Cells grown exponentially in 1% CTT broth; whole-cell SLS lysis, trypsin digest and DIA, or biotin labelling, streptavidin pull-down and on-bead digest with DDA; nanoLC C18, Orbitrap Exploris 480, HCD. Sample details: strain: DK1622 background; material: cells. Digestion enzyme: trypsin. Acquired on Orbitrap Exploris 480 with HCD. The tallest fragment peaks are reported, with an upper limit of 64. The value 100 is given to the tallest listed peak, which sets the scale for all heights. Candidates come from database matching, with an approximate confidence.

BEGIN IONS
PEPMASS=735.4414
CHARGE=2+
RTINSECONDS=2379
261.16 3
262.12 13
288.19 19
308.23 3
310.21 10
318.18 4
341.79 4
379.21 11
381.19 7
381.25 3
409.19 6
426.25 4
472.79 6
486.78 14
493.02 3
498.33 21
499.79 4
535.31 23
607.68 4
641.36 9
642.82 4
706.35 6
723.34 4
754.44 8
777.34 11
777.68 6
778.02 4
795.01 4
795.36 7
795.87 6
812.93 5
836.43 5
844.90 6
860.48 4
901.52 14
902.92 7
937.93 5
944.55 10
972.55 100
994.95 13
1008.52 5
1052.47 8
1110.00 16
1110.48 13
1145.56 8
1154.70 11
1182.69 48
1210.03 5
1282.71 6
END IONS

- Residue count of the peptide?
  Residues: 13.

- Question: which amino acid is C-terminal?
  L/I, that is, leucine or isoleucine.

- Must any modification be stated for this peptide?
  None to report.

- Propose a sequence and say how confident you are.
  {"ILREEIFAPLVGL": 0.99}

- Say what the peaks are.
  {"internal IF": 261.16, "y3": 288.19, "internal PLV": 310.21, "internal APLV": 381.25, "b8²⁺": 486.78, "y5": 498.33, "b9²⁺": 535.31, "b5": 641.36, "b6": 754.44, "b7": 901.52, "a8": 944.55, "b8": 972.55, "b10": 1182.69}

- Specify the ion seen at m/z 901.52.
  mz=901.52; ion=b7; description=the first 7 residues (ILREEIF), charge 1+

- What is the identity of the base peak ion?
  The identity of the m/z 972.55 peak is b8: the first 8 residues (ILREEIFA), charge 1+.

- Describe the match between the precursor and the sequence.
  Theoretical m/z 735.4400; mass error +2.0 ppm.